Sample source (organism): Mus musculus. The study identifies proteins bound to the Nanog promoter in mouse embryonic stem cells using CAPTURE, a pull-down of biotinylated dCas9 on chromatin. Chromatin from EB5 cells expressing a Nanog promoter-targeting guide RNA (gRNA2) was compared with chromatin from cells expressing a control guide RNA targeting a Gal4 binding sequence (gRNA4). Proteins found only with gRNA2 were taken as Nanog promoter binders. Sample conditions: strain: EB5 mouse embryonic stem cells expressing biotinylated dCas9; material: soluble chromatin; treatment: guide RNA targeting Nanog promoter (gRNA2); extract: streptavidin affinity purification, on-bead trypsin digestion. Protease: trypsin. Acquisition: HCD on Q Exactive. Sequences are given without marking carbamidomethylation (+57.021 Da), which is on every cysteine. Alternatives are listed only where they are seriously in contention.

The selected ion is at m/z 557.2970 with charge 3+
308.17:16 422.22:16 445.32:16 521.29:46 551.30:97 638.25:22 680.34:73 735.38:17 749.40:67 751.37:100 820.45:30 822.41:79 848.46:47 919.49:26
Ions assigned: 551.30 is y4, 680.34 is y5 +E, 751.37 is y6 +A, 822.41 is y7 +A, 308.17 is b3 +GLH, 422.22 is b4 +N, 521.29 is b5 +V, 749.40 is b7 +LD, 848.46 is b8 +V, 919.49 is b9 +A
Interpretation: GLHNVLDVAAEYNVR
P(correct): 99%
Alternatives: none found
Monoisotopic mass: 1668.8584 Da | Mass error: +6.5 ppm | Share of listed intensity explained: 87% | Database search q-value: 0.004 | Organism: Mus musculus | Cleavage: one end was not made by the enzyme | Order not fixed by the main ion series: G1-H3, L6-D7, Y12-R15